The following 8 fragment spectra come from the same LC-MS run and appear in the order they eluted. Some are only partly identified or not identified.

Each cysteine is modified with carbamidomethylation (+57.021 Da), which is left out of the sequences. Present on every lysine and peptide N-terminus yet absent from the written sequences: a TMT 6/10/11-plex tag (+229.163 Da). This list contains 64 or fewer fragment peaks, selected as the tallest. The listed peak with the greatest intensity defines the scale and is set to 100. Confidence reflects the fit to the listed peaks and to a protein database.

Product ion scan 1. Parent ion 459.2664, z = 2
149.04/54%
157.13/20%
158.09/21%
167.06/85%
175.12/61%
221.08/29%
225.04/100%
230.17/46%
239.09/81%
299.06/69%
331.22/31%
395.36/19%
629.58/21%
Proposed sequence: none found
Observed mass: 916.518 Da

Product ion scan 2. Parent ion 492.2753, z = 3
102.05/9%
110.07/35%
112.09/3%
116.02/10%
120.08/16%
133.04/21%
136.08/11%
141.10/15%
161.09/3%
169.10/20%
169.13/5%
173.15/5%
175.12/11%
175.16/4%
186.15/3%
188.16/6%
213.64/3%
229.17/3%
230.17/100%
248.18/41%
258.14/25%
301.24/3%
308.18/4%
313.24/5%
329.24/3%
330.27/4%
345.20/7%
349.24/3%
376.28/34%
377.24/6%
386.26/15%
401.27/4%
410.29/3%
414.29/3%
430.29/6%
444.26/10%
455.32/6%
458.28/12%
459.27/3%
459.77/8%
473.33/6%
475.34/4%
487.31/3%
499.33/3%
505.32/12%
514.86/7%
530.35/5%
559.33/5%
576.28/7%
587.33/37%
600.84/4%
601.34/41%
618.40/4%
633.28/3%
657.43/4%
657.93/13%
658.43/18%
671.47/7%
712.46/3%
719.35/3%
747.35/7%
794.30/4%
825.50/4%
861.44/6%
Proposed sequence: no confident match
Observed mass: 1473.804 Da

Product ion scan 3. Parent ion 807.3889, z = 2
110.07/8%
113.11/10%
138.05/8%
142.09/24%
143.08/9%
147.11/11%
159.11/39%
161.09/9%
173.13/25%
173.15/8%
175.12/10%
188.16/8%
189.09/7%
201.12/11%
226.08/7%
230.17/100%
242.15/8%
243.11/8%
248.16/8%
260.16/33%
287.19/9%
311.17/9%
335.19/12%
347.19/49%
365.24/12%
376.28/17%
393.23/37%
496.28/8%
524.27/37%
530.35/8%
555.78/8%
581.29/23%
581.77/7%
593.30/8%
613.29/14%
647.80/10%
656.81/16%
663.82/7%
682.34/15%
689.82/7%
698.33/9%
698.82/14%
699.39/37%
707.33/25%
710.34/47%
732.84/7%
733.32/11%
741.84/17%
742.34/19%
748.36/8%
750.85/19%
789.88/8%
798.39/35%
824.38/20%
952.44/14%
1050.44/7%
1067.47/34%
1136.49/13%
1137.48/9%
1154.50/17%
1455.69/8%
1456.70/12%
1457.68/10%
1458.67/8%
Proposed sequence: no peptide assigned
Observed mass: 1612.763 Da

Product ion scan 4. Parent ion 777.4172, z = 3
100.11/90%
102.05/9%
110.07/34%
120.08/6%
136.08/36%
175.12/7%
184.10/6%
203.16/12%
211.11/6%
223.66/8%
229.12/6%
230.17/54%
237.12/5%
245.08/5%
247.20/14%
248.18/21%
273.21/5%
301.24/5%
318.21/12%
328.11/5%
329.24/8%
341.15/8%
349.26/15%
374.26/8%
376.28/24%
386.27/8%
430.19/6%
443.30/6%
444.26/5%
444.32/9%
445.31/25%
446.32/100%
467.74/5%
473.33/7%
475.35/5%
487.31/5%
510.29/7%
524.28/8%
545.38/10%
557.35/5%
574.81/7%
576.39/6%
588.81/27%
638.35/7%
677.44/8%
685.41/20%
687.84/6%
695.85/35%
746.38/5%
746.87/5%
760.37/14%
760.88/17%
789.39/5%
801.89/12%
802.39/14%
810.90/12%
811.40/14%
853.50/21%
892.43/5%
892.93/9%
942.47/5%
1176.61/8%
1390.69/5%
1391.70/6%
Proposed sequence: unassigned
Observed mass: 2329.230 Da

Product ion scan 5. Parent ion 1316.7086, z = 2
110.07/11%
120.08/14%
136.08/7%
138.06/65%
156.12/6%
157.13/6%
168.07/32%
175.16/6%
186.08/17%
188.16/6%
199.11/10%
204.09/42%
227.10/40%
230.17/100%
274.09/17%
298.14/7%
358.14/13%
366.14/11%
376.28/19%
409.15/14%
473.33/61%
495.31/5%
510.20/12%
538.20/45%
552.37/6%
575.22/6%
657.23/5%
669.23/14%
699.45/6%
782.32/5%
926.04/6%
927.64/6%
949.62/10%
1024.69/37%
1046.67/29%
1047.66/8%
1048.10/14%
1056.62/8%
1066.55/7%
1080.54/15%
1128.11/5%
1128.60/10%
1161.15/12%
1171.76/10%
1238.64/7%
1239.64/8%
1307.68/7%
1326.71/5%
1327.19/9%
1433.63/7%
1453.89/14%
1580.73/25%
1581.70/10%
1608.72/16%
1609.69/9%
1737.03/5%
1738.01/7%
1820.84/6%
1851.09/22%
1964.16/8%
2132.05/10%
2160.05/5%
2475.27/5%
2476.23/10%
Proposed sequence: none found
Observed mass: 2631.403 Da

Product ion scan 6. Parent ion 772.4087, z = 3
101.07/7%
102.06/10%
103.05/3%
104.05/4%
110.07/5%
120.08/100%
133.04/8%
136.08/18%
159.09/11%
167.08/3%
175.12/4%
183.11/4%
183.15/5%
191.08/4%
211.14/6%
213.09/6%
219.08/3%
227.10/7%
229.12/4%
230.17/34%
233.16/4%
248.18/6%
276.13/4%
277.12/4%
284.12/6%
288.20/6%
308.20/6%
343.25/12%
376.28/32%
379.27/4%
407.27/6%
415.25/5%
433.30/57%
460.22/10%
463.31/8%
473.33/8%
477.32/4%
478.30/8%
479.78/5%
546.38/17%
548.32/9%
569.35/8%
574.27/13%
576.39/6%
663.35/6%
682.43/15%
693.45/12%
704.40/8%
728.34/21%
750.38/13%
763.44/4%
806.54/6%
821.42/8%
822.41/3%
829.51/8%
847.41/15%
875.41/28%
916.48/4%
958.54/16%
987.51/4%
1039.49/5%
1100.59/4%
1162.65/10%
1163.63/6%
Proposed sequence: unassigned
Observed mass: 2314.204 Da

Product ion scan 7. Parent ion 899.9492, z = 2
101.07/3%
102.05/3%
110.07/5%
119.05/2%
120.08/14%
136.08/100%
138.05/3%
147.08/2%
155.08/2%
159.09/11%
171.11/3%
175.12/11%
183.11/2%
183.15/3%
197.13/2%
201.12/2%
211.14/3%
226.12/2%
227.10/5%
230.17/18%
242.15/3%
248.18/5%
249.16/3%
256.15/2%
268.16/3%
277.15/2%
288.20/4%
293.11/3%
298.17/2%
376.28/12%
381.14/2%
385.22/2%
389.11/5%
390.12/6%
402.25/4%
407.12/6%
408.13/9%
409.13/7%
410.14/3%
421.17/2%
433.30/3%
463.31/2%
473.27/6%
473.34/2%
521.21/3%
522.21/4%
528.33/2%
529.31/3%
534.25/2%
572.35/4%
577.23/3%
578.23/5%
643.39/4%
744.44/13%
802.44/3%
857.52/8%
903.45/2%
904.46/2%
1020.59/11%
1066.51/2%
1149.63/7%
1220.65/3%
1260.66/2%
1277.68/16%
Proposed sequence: unassigned
Observed mass: 1797.884 Da

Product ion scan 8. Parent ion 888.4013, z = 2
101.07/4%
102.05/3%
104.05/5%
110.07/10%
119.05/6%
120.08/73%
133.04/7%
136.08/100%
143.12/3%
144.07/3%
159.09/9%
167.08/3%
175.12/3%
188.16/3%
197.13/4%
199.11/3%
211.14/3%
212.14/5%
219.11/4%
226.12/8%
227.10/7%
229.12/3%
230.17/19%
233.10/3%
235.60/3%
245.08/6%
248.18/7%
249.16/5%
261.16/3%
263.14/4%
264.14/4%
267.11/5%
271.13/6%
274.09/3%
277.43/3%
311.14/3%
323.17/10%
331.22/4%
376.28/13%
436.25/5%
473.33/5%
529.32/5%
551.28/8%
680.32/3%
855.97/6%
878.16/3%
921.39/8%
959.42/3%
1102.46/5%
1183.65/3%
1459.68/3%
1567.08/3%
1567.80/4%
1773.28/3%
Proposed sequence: no peptide assigned
Observed mass: 1774.788 Da

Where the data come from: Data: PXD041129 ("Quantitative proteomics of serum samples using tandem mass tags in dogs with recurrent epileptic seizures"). Origin (species): Canis lupus. Conditions of this sample: material: serum. The protease here was trypsin. Mass spectrometer used: Q Exactive.